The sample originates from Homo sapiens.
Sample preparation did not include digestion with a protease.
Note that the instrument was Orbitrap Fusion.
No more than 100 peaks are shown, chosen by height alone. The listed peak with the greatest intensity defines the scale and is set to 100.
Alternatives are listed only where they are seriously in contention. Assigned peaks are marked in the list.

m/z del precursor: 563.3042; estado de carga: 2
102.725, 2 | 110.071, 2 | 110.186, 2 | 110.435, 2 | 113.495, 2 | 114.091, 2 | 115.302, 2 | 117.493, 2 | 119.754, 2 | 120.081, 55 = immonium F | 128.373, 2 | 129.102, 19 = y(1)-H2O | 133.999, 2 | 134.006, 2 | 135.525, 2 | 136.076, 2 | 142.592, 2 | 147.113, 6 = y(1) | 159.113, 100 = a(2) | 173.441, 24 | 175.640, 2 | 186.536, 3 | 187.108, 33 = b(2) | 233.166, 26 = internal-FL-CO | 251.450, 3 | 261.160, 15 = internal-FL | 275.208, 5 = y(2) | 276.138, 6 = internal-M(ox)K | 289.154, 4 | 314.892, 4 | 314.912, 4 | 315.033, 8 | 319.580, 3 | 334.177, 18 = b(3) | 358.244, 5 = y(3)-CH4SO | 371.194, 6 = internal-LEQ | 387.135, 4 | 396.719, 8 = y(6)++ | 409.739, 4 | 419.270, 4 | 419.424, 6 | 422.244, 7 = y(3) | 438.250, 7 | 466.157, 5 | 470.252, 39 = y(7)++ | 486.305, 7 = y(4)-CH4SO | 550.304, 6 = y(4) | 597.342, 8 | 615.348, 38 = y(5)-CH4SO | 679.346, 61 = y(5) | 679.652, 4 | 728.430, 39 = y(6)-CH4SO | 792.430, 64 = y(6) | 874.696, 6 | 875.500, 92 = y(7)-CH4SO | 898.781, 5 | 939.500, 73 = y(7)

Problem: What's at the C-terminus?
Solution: K = lysine.

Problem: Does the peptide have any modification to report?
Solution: Yes, the following: oxidation on M7.

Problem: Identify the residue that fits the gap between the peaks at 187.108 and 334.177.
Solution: For a gap of 147.069, the match is phenylalanine (F), with residue mass 147.068.

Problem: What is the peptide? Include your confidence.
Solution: SVFLEQM(ox)KK
Posterior probability: 99%
Alternative assignments: none

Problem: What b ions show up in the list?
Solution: b2 and b3.

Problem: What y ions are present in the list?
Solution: y1, y2, y3, y4, y5, y6 and y7.

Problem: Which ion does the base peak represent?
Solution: m/z 159.113 is identified as a(2), representing the first 2 residues (SV), charge 1+, minus CO.

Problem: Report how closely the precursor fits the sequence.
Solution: Theoretical m/z 563.3023; mass error +3.4 ppm.